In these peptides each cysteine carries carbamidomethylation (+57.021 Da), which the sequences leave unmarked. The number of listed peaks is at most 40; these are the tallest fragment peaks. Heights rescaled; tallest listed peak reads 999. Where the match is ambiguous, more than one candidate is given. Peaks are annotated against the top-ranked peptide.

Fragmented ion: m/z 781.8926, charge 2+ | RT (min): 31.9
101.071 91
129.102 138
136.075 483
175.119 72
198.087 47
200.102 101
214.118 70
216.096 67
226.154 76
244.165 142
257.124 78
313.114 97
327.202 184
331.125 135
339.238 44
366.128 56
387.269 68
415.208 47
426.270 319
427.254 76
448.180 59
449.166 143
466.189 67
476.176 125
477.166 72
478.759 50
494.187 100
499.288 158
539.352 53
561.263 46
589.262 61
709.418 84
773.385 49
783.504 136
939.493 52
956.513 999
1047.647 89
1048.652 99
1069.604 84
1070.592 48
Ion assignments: y1 = 175.119, y3 = 387.269, y8 = 956.513, y8++ = 478.759, y9 = 1069.604, b2 = 216.096, b3 = 331.125, b4 = 494.187, y8-NH3 = 939.493, b2-H2O = 198.087, b3-H2O = 313.114, b4-H2O = 476.176, b4-NH3 = 477.166, b5-H2O = 589.262, a1 = 101.071, a4 = 466.189, p-NH3++ = 773.385, int(SN[+0.9840]Y) = 366.128, Y immonium = 136.075
Suggested sequence: QSN[+0.9840]YIPTQQDVLR (fairly confident)
Calculated monoisotopic mass: 1561.7736 Da
Mass error: -1.9 ppm
Species: Homo sapiens
Order not shown by the fragments: Q1-S2, P6-D10, V11-L12
Probable second peptide in the scan: AQGWAPLKPLPPSAK, charge 2, m/z 780.95; its peaks: b2 = 200.102, b3 = 257.124, y5 = 499.288, y7 = 709.418, y10 = 1047.647

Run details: The sample was obtained from Homo sapiens. Experimental condition: run type: fraction series; strain: HCCLM3; material: cells; health: hepatocellular carcinoma; method: Q Exactive, data-dependent LC-MS/MS. Ion dissociation was performed by HCD.